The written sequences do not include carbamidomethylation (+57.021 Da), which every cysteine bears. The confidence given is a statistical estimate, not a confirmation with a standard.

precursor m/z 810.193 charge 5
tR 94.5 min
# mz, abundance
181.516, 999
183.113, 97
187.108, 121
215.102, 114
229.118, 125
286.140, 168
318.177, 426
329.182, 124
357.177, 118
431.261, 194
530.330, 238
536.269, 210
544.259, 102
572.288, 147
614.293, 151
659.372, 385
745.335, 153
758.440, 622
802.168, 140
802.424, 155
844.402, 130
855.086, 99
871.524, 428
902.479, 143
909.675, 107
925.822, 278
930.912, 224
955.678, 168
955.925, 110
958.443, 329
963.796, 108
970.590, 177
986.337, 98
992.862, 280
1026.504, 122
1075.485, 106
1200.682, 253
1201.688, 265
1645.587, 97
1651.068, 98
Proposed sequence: VDAAWAMVNIAASSEYAHAEALCNETATEVLVEVLGGGK - 0.90
Mods: only the fixed ones
Molecular formula: C175H276N46O60S2
Intensity explained: 54%
From protein: Importin subunit alpha (CHLRE_02g094350v5, A0A2K3E1G3)
Organism: Chlamydomonas reinhardtii
Observed mass: 4045.929 Da
Assignments:
- 187.108: a2
- 215.102: b2
- 229.118: EV internal
- 286.140: b3
- 318.177: y4
- 329.182: a4
- 357.177: b4
- 431.261: y5
- 530.330: y6
- 614.293: b6
- 659.372: y7
- 745.335: b7
- 758.440: y8
- 844.402: b8
- 871.524: y9
- 958.443: b9
- 970.590: y10
- 1200.682: y12
- 1201.688: y12 isotope

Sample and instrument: In terms of species, the sample is from Chlamydomonas reinhardtii. Conditions of this sample: strain: CC-4422 (dhc1b-3, mt+); genotype: dhc1b-3 temperature-sensitive dynein-2 heavy chain mutant; material: cilia; treatment: 34 °C for 10 hours, in situ DSSO cross-linking; medium: Tris-acetate-phosphate (TAP); extract: DSSO cross-linked peptides, size exclusion chromatography fraction; fraction: SEC B2. Proteolytic enzyme: trypsin. Spectrometer: Orbitrap Eclipse.